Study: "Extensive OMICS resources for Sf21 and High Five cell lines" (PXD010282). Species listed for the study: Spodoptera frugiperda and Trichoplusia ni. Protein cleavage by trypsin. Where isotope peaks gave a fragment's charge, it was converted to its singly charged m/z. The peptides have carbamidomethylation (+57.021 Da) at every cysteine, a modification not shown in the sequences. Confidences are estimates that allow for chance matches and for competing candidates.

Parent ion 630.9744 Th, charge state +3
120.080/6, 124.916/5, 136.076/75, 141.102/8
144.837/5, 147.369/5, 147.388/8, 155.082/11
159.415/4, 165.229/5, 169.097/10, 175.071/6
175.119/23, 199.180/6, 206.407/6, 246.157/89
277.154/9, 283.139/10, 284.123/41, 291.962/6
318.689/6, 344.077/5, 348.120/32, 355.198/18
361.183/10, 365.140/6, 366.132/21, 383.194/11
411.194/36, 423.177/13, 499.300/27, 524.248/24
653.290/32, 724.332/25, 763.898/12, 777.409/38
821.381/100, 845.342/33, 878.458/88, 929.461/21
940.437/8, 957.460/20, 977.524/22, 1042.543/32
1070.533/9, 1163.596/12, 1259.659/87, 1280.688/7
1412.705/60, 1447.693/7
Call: DSYLILETLPAEYDAR with a sodium ion in place of a proton (+21.982 Da) (unlocalised)
How sure: 0.90
Measured neutral mass: 1889.901 Da
Identified fragments:
136.08  Y immonium
141.10  internal-PA-CO
169.10  internal-PA
175.07  a2
175.12  y1
246.16  y2
277.15  internal-YL
348.12  b3-H2O
361.18  y3
366.13  b3
411.19  y7 2+
524.25  y4
653.29  y5
724.33  y6
821.38  y7
929.46  a8
957.46  b8
1042.54  a9
1070.53  b9
1412.71  y12